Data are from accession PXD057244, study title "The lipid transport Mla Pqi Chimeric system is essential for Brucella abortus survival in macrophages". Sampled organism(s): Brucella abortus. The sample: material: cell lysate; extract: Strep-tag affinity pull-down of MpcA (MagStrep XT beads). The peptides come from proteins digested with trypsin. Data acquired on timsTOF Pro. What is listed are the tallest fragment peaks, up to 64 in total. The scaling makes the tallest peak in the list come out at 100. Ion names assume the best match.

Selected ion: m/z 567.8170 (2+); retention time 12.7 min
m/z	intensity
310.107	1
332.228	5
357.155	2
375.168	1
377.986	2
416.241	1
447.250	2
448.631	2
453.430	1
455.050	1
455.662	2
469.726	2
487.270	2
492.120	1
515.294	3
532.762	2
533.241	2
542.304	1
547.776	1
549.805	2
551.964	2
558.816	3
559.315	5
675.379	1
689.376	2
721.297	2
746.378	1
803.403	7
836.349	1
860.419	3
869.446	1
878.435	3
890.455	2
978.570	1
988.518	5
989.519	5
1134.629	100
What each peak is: y3 332.228, y4 447.250, y6 675.379, y7(2+) 416.241, b7 803.403, b8 860.419, b9 988.518, b5-NH3 542.304, p-H2O(2+) 558.816, p 1134.629, b9+i 989.519
Suggested sequence: VGFRVEDGKK, 0.99
Chemical formula: C50H83N15O15; Theoretical neutral mass: 1133.6193 Da; Precursor mass error: +0.1 ppm; Bonds covered: 6 of 9; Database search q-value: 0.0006; Source protein: Large ribosomal subunit protein uL24 (rplX, Q57CR9); Location: 81-90; Protein's organism: Brucella abortus; Measured neutral mass: 1133.619 Da